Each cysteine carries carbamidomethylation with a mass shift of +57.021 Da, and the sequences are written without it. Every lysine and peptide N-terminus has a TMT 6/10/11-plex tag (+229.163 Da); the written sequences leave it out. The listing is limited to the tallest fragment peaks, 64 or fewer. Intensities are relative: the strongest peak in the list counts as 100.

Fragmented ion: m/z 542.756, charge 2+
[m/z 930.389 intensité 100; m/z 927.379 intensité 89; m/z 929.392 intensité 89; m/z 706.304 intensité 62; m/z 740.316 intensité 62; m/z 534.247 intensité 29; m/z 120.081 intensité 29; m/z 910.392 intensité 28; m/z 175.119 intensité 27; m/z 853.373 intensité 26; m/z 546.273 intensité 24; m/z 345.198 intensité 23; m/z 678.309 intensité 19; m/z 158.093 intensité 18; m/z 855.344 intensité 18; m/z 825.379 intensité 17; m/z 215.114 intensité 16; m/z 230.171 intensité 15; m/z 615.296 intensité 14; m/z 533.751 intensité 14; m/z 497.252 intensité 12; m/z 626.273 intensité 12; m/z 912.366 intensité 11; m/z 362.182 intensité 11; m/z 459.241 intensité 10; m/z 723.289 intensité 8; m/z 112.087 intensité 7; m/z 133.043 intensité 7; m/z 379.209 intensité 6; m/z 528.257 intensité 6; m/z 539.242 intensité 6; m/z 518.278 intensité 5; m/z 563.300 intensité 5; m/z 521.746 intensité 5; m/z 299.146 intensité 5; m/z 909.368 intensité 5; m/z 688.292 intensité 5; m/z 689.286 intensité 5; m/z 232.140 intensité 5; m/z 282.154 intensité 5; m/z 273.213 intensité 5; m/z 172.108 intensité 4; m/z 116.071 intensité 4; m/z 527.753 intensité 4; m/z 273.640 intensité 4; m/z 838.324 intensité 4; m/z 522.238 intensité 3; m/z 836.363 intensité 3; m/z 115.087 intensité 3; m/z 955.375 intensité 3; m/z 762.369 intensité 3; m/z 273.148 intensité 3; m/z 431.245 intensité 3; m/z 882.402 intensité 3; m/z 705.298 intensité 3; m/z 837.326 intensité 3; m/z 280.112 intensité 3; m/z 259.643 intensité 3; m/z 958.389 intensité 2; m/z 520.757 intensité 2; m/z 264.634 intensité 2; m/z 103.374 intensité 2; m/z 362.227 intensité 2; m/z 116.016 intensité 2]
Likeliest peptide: DNSCFGR
Confidence: 99%
Not ruled out: none
Formula: C41[13C]4H70N13[15N]O15S; Monoisotopic mass: 1083.4970 Da; Matched intensity: 53%; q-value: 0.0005; Source protein: Uncharacterized protein (CHLRE_01g010400v5, A8HP72); Species: Chlamydomonas reinhardtii; Observed mass: 1083.497 Da
What each peak is: y1 = 175.119; y2 = 232.140; y3 = 379.209; y4 = 539.242; y5 = 626.273; y6 = 740.316; b1 = 345.198; b2 = 459.241; b3 = 546.273; b4 = 706.304; b5 = 853.373; b6 = 910.392; y1-NH3 = 158.093; y2-NH3 = 215.114; y3-NH3 = 362.182; y6-NH3 = 723.289; b4-H2O = 688.292; a2 = 431.245; a3 = 518.278; a4 = 678.309; a5 = 825.379; a6 = 882.402; p-H2O++ = 533.751; p-NH3++ = 534.247; imm R-NH3 = 112.087; imm F = 120.081; imm C(cam) = 133.043; tag ion = 230.171

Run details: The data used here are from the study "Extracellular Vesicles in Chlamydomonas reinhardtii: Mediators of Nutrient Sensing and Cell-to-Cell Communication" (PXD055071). Material from Chlamydomonas reinhardtii was analysed. The sample: material: extracellular vesicles from culture medium. Proteins were cut into peptides with trypsin. The peptide ions were fragmented by HCD; the mass spectrometer was Orbitrap Fusion.